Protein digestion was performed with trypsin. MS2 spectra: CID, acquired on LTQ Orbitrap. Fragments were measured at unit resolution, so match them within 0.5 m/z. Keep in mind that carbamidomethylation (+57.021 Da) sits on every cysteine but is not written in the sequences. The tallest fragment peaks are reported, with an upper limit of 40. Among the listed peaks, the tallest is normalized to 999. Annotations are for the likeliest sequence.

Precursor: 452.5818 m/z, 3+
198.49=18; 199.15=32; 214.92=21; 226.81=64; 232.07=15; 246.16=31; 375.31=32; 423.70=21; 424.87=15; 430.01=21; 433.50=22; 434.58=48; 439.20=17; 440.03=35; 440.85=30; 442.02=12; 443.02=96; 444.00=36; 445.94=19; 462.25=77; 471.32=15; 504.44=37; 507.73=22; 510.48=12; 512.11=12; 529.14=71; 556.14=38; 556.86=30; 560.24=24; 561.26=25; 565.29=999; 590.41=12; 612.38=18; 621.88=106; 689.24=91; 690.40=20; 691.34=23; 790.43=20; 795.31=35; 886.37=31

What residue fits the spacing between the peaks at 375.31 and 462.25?
Peak-to-peak difference 86.94; matches serine (S), residue mass 87.03.

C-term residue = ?
Arginine, i.e. R.

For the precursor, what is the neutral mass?
Evaluating 3 × (m/z − 1.00728) gives 1354.724 Da.

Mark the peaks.
246.16 [y2]; 375.31 [y3]; 462.25 [y4]; 561.26 [y5]; 886.37 [y9]; 507.73 [y10(2+)]; 565.29 [y11(2+)]; 621.88 [y12(2+)]; 795.31 [b8]; 199.15 [a2]

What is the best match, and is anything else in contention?
LIDKPNGGVSEAR - very high

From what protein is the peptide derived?
Glycosyl transferase family 2 (C8U37_102137, A0A2T5IQD4), residues 62 to 74.